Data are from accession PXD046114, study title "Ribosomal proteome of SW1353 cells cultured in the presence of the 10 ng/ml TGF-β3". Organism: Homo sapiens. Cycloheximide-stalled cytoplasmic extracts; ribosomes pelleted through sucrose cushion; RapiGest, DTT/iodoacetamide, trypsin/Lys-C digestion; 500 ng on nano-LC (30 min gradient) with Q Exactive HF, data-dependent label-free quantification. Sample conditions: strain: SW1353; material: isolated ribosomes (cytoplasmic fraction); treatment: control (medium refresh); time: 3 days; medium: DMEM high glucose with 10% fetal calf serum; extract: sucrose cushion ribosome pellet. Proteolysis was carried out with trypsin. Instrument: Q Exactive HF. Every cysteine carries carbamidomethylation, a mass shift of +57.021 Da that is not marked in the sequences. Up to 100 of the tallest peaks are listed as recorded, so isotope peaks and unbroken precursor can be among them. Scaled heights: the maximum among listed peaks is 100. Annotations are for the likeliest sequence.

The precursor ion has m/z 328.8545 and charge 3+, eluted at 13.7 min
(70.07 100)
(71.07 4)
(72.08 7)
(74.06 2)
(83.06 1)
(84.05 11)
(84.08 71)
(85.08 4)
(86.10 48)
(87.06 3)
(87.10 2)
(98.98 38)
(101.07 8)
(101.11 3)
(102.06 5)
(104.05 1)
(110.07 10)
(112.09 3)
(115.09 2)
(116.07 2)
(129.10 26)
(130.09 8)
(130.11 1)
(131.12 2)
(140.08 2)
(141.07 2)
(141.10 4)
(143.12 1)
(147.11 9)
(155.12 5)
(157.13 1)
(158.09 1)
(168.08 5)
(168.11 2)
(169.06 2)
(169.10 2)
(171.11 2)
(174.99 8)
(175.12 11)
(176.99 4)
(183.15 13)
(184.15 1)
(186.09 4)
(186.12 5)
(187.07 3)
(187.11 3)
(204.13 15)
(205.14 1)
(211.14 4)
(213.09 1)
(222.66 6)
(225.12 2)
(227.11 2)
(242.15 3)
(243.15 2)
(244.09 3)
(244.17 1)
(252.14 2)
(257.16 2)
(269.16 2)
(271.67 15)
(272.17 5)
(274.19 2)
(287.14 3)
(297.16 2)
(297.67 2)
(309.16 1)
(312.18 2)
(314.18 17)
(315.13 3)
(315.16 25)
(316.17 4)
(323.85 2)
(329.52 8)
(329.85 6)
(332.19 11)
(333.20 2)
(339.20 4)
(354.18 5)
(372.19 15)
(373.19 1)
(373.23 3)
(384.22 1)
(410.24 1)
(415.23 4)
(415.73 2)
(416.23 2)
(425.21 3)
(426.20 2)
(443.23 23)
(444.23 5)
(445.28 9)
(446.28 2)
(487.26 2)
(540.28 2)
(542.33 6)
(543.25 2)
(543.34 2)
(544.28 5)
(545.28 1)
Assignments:
y1	147.11
y1^2	74.06
y2	204.13
y3	332.19
y4	445.28
y5	542.33
y5^2	271.67
b2	186.12
b3	315.16
b4	372.19
b5	443.23
b6	540.28
y1-H2O	129.10
y1-NH3	130.09
y2-NH3	187.11
y3-H2O	314.18
b2-H2O	168.11
b2-NH3	169.10
b3-H2O	297.16
b4-H2O	354.18
b5-H2O	425.21
a1	101.11
a5	415.23
internal-QG-CO	158.09
internal-GE-H2O	169.06
internal-PI-CO	183.15
internal-QG	186.09
internal-GE	187.07
internal-PI	211.14
internal-IQ	242.15
internal-GEG	244.09
internal-GEGA	315.13
internal-PIQ	339.20
internal-APIQ	410.24
imm P	70.07
imm E-H2O	84.05
imm K-NH3	84.08
imm L/I	86.10
imm Q	101.07
imm E	102.06
imm P isotope	71.07
imm K-NH3 isotope	85.08
imm L/I isotope	87.10
y1-H2O isotope	130.11
internal-PI-CO isotope	184.15
y2 isotope	205.14
y5^2 isotope	272.17
b3 isotope	316.17
y3 isotope	333.20
a5 isotope	416.23
b5 isotope	444.23
y4 isotope	446.28
y5 isotope	543.34
Sequence: KGEGAPIQGK 99%
PTMs: none; Molecular formula: C42H73N13O14; Calculated mass: 983.5400 Da; Share of listed intensity explained: 75%; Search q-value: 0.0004; Taxon: Homo sapiens; Measured neutral mass: 983.542 Da